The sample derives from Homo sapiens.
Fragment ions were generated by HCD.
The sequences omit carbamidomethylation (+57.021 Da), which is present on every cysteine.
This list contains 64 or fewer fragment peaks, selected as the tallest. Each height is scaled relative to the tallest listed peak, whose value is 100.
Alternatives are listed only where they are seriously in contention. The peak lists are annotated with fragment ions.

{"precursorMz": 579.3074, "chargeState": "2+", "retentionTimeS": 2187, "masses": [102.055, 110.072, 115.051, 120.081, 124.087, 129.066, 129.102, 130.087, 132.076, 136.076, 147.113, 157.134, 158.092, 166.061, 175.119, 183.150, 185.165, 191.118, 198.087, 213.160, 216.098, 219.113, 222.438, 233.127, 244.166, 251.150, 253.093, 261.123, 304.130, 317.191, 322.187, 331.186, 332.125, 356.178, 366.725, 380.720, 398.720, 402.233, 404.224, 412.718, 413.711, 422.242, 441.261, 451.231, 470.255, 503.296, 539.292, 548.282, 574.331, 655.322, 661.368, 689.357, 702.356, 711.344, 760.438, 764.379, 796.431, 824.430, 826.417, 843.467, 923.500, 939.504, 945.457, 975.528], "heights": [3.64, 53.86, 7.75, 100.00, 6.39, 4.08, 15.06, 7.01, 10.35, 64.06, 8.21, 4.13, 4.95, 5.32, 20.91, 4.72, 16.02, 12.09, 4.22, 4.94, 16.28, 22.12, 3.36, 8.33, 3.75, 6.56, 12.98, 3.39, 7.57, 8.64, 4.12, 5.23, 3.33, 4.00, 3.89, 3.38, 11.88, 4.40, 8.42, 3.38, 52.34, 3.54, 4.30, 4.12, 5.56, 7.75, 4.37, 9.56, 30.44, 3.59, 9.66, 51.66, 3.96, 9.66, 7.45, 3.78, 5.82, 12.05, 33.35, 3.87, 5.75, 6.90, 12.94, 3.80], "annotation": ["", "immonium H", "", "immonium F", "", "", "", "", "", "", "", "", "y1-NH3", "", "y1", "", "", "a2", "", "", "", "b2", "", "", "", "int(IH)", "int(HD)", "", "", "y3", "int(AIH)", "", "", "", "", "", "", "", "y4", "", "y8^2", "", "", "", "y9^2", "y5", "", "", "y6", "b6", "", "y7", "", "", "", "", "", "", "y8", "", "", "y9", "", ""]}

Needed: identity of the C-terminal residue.
R (arginine).

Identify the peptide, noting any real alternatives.
FAIHDAVSAAR
Posterior probability: 99%
Alternatives: none in contention

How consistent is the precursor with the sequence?
A theoretical m/z of 579.3067 puts the error at +1.2 ppm.